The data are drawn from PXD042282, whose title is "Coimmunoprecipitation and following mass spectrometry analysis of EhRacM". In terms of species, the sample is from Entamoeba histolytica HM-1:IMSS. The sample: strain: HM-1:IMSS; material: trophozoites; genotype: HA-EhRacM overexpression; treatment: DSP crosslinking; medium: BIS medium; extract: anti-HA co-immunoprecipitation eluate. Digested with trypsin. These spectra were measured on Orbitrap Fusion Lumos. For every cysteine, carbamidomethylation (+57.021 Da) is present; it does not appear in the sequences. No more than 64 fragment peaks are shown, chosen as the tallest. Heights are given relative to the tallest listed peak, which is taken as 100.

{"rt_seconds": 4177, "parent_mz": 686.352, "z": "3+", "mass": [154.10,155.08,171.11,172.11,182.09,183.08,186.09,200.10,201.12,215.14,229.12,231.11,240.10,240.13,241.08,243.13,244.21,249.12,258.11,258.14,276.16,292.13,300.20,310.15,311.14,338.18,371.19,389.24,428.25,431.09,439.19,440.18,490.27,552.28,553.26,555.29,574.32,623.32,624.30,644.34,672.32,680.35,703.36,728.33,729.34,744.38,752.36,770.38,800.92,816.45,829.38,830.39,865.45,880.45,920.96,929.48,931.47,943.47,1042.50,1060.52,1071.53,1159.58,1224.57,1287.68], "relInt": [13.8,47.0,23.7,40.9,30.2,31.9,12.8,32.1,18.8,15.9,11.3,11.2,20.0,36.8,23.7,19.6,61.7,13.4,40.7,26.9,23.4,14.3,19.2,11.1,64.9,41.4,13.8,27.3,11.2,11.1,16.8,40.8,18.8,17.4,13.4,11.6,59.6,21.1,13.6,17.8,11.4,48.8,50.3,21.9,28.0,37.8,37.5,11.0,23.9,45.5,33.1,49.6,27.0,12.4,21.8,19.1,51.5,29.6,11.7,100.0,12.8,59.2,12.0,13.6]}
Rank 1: QAQELAEKVEDLEGQLEK
Probability correct: 99%
Mods: none
Monoisotopic mass: 2056.0324 Da
Share of listed intensity explained: 70%
Bond coverage: 13 of 17
Protein: Myosin heavy chain (EHI_140720, C4M3P4)
Residues: 1221-1238
Species: Entamoeba histolytica
Peak assignments: 276.16 (y2), 389.24 (y3), 574.32 (y5), 703.36 (y6), 816.45 (y7), 931.47 (y8), 1060.52 (y9), 1159.58 (y10), 1287.68 (y11), 644.34 (y11++), 744.38 (y13++), 800.92 (y14++), 865.45 (y15++), 929.48 (y16++), 200.10 (b2), 258.14 (y2-H2O), 1042.50 (y9-H2O), 920.96 (y16-NH3++), 182.09 (b2-H2O), 183.08 (b2-NH3), 310.15 (b3-H2O), 311.14 (b3-NH3), 439.19 (b4-H2O), 440.18 (b4-NH3), 552.28 (b5-H2O), 553.26 (b5-NH3), 623.32 (b6-H2O), 624.30 (b6-NH3), 752.36 (b7-H2O), 880.45 (b8-H2O), 490.27 (b9-H2O++), 1224.57 (b11-NH3), 172.11 (a2), 680.35 (prec-H2O+++), 186.09 (int. GQ), 201.12 (int. VE-CO), 215.14 (int. EL-CO), 229.12 (int. VE), 240.10 (int. QE-H2O), 243.13 (int. EL), 258.11 (int. QE), 371.19 (int. QEL), 428.25 (int. AEKV)